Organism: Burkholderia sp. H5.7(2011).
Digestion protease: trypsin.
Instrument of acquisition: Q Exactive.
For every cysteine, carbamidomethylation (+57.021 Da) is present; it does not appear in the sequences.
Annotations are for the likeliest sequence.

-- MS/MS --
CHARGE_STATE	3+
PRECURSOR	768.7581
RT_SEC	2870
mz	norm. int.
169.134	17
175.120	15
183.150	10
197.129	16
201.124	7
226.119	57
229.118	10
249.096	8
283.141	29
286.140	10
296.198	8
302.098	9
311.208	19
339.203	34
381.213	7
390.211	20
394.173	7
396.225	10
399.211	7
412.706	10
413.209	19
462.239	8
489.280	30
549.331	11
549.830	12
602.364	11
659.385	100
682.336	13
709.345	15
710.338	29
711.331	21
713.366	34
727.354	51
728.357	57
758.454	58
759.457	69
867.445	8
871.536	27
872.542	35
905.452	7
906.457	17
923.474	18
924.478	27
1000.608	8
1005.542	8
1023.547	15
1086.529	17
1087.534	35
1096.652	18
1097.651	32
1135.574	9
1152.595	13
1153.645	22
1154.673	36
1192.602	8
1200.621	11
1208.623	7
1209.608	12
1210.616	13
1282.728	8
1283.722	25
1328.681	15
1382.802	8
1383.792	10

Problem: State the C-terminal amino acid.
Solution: Residue: arginine (R).

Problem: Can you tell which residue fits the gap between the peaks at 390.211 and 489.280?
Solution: They sit 99.069 apart, and that matches valine (V) (residue mass 99.068).

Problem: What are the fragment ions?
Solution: 175.120: y1, 390.211: y3, 489.280: y4, 602.364: y5, 659.385: y6, 758.454: y7, 871.536: y8, 1096.652: y10, 727.354: b7, 412.706: b8++, 923.474: b9, 462.239: b9++, 249.096: b2-NH3, 709.345: b7-H2O, 906.457: b9-NH3, 283.141: internal GPQ, 286.140: internal VEG, 296.198: internal PVV, 339.203: internal PQL, 396.225: internal GPQL

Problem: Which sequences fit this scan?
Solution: QHGISGFPVVEGPQLVGIVTNR, probability 99%